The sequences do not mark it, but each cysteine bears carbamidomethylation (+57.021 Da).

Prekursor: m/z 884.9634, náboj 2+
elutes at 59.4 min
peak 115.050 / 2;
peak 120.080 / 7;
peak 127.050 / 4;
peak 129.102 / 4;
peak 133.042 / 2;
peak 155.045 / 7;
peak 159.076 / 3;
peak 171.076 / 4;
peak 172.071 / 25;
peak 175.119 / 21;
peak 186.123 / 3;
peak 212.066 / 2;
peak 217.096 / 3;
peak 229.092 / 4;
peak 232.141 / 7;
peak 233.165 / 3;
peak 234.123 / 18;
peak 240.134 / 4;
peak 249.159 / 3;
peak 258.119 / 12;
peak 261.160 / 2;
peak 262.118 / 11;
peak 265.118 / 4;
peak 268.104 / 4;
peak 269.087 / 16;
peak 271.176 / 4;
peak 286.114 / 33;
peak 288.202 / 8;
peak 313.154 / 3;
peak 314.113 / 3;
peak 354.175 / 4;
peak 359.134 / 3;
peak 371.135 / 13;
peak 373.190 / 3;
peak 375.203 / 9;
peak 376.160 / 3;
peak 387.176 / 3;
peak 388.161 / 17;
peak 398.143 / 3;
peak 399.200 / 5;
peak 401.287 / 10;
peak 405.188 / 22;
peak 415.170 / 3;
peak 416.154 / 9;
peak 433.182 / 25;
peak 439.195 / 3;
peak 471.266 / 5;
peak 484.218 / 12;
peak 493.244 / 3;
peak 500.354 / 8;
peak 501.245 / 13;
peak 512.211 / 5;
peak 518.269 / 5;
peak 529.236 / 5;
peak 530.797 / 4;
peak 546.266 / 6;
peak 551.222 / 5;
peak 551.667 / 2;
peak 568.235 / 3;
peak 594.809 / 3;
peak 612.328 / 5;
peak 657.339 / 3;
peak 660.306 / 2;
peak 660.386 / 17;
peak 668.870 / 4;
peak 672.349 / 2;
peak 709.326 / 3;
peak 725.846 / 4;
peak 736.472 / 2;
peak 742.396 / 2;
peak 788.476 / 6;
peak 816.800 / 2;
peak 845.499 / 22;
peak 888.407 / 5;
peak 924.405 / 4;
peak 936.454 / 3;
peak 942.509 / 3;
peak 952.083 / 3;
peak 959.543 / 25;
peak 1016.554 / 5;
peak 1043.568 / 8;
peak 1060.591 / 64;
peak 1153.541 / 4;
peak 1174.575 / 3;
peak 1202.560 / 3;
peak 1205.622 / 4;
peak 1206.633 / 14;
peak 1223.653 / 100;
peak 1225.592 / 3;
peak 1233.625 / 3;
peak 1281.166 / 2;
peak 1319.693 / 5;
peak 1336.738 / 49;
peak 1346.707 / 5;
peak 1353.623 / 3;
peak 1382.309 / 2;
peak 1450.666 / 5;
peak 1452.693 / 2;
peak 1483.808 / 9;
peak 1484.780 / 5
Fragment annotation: y1 = 175.12; y2 = 288.20; y3 = 401.29; y4 = 500.35; y5 = 660.39; y6 = 788.48; y7 = 845.50; y8 = 959.54; y9 = 1060.59; y9^2 = 530.80; y10 = 1223.65; y10^2 = 612.33; y11 = 1336.74; y11^2 = 668.87; y12 = 1483.81; b2 = 172.07; b3 = 286.11; b4 = 433.18; b5 = 546.27; b6 = 709.33; y2-NH3 = 271.18; y8-NH3 = 942.51; y9-NH3 = 1043.57; y10-NH3 = 1206.63; b2-NH3 = 155.05; b3-H2O = 268.10; b3-NH3 = 269.09; b4-H2O = 415.17; b4-NH3 = 416.15; b5-NH3 = 529.24; a3 = 258.12; a4 = 405.19; a5 = 518.27; GK internal = 186.12; NN internal = 229.09; FL-CO internal = 233.17; NF-CO internal = 234.12; FL internal = 261.16; NF internal = 262.12; YT internal = 265.12; CVI internal = 373.19; NFL internal = 375.20; NNF internal = 376.16; Imm-F = 120.08; Imm-C(cam) = 133.04
Putative peptide: GNNFLYTNGKCVILR (confidence 0.99)
Mods: only the fixed ones | Bond coverage: 13 of 14 | From protein: WD repeat-containing protein 1 (WDR1, O75083) | Order not shown by the fragments: G1-N2

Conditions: Species: Homo sapiens. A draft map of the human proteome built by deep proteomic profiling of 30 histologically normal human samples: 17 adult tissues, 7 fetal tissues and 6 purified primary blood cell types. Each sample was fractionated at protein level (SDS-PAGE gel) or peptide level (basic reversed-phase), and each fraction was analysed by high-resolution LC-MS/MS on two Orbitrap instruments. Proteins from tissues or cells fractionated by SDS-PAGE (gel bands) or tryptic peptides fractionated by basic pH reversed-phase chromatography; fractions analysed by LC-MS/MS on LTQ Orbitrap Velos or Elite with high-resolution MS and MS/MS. Peptides were produced with trypsin as the protease. Ion dissociation was performed by HCD.